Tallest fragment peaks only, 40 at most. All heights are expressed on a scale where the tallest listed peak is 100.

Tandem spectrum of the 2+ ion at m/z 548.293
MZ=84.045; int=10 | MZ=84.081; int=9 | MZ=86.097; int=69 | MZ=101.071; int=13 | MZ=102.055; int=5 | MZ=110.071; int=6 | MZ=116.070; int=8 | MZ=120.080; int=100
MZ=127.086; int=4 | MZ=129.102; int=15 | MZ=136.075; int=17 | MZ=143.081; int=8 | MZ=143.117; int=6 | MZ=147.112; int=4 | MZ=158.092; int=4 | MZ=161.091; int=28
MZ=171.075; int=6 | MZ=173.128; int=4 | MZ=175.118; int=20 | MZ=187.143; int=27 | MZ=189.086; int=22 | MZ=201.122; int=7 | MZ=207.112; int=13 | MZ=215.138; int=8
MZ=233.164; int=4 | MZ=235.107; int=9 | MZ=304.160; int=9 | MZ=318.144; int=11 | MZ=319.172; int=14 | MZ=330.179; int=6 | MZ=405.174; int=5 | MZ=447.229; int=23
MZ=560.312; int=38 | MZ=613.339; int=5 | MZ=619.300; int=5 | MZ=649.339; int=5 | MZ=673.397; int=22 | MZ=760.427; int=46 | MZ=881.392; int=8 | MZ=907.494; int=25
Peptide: TSFSLLQGSR [high, 99%]
PTMs: none
Chemical formula: C47H78N14O16
Theoretical neutral mass: 1094.5720 Da
Bonds covered: 7 of 9
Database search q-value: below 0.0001
Precursor neutral mass: 1094.571 Da
Residues whose order the peaks leave open: T1-S2, G8-S9
Peaks accounted for:
m/z 84.045: imm(Q-17)
m/z 86.097: imm(L/I)
m/z 101.071: imm(Q)
m/z 120.080: imm(F)
m/z 158.092: y1-17
m/z 161.091: a2
m/z 171.075: b2-18
m/z 173.128: int(SL-28)
m/z 175.118: y1
m/z 189.086: b2
m/z 201.122: int(SL)
m/z 207.112: int(SF-28)
m/z 235.107: int(SF)
m/z 318.144: b3-18
m/z 319.172: y3
m/z 405.174: b4-18
m/z 447.229: y4
m/z 560.312: y5
m/z 673.397: y6
m/z 760.427: y7
m/z 907.494: y8

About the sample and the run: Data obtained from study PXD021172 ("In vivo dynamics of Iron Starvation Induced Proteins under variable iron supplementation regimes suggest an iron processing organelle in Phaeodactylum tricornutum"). organism=Phaeodactylum tricornutum. Sample conditions: material: cells. enzyme=trypsin. Acquired on Q Exactive Plus.